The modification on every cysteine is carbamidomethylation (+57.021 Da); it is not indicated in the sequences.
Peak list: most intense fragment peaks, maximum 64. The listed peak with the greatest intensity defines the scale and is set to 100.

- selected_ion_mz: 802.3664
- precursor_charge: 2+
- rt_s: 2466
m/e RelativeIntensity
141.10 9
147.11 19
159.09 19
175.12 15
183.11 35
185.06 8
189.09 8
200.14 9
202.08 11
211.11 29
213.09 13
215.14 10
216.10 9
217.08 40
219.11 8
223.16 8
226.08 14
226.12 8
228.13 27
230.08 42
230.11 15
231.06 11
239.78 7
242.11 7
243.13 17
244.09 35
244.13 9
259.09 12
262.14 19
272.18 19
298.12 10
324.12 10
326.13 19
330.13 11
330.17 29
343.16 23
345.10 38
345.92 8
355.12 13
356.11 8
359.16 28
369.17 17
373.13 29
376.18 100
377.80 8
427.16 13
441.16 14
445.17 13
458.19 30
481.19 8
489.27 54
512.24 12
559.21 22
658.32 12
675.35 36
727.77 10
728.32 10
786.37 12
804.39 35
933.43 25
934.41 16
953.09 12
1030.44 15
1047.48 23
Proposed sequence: LNDDVNEEWINDK, very high, 99%
Formula: C68H102N18O27 | Precursor error: +1.3 ppm | Bonds covered: 11 of 12 | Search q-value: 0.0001 | Protein match: NADH-ubiquinone oxidoreductase 78 kDa subunit, mitochondrial (MMYC01_201397, A0A175WCI6) | Position in protein: 282-294 | Precursor neutral mass: 1602.718 Da | Order taken from the database: L1-N2
Interpreted peaks: y1 (147.11), y2 (262.14), y3 (376.18), y4 (489.27), y5 (675.35), y6 (804.39), y7 (933.43), y8 (1047.48), b2 (228.13), b3 (343.16), b4 (458.19), y2-H2O (244.13), y3-NH3 (359.16), y5-NH3 (658.32), y8-NH3 (1030.44), b2-NH3 (211.11), b3-NH3 (326.13), b4-NH3 (441.16), a2 (200.14), int. ND-CO (202.08), int. NE-CO (216.10), int. NE-H2O (226.08), int. ND (230.08), int. DD (231.06), int. NE (244.09), int. EE (259.09), int. DDV (330.13), int. NDD (345.10), int. NEE-H2O (355.12), int. NEE (373.13), int. EEW (445.17), int. NEEW (559.21), immonium W (159.09)

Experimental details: The material is from Madurella mycetomatis. Protease: trypsin. Fragment spectra were generated by HCD and measured on Q Exactive.